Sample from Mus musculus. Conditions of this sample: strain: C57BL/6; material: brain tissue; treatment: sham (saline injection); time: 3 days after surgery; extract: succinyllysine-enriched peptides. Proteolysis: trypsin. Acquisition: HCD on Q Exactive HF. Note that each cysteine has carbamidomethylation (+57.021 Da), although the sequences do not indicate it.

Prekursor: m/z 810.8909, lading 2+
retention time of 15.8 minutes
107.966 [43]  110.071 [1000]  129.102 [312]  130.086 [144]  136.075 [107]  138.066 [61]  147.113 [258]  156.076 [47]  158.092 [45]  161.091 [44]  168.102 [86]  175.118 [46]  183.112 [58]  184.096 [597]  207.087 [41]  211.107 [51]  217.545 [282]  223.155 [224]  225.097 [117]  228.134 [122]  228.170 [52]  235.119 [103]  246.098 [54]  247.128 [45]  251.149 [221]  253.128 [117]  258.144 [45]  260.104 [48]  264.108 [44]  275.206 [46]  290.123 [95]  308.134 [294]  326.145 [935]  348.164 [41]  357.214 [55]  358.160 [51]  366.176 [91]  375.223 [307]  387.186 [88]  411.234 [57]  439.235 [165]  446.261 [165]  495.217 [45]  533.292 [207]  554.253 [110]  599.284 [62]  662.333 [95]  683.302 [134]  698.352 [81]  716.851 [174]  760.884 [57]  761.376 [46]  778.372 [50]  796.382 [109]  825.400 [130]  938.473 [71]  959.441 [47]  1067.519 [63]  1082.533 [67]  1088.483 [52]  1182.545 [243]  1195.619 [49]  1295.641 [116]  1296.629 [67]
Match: TSHIDELYESAK(succ)K, probability 90%
Mods: succinylation on K12 | Chemical formula: C70H109N17O27 | Monoisotopic mass: 1619.7679 Da | Mass error: -0.4 ppm | Cleavages seen: 11 of 12 | Protein's organism: Mus musculus | Precursor neutral mass: 1619.767 Da | Specificity: one end was not made by the enzyme | Residues whose order the peaks leave open: T1-S2
Identified fragments: y1 (147.113), y2 (375.223), y3 (446.261), y4 (533.292), y5 (662.333), y6 (825.400), y7 (938.473), y8 (1067.519), y9 (1182.545), y10 (1295.641), y11^2+ (716.851), b3 (326.145), b4 (439.235), b5 (554.253), b6 (683.302), b7 (796.382), b8 (959.441), b9 (1088.483), y1-H2O (129.102), y1-NH3 (130.086), y2-H2O (357.214), b3-H2O (308.134), b7-H2O (778.372), a2 (161.091), a4 (411.234), internal-SH-H2O (207.087), internal-HI-CO (223.155), internal-SH (225.097), internal-HI (251.149), internal-IDE (358.160), internal-HID (366.176), internal-SAK(succ) (387.186), internal-HIDE (495.217), imm H (110.071), imm Y (136.075)